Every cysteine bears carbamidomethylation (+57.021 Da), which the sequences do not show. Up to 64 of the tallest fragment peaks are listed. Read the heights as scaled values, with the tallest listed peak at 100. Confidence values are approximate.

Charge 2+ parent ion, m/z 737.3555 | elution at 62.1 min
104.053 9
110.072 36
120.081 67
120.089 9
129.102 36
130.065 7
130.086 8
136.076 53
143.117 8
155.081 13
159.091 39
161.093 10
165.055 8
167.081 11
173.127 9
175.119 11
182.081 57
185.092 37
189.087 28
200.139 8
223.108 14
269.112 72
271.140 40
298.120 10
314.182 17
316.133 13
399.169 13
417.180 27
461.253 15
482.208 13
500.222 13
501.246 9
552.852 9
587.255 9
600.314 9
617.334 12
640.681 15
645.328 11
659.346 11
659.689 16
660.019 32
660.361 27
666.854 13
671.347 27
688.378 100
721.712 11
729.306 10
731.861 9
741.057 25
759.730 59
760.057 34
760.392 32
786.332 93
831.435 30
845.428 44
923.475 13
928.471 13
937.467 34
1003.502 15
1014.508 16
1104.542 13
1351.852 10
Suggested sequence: AK[+114.0429]FNIPSMTTSY
Probability correct: 99%
Calculated monoisotopic mass: 1472.6970 Da | Explained intensity: 40% | Cleavages seen: 7 of 11 | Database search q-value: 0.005 | Observed mass: 1472.696 Da | Cleavage: one end was not made by the enzyme | Order taken from the database: A1-K2, N4-I5, P6-M8
Matched peaks:
104.053  M immonium
120.081  F immonium
136.076  Y immonium
182.081  y1
269.112  y2
298.120  internal-PSM-H2O
314.182  b2
316.133  internal-PSM
417.180  internal-PSMT
461.253  b3
671.347  b5-NH3
688.378  b5
786.332  y7
1003.502  b8
1104.542  b9

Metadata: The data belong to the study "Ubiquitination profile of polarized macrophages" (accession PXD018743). Organism(s): Mus musculus. The sample: material: macrophages; treatment: vehicle (PBS); extract: K-ε-GG ubiquitin remnant peptide enrichment. The enzyme used for digestion was trypsin. Instrument used: Q Exactive. Fragmentation used: HCD.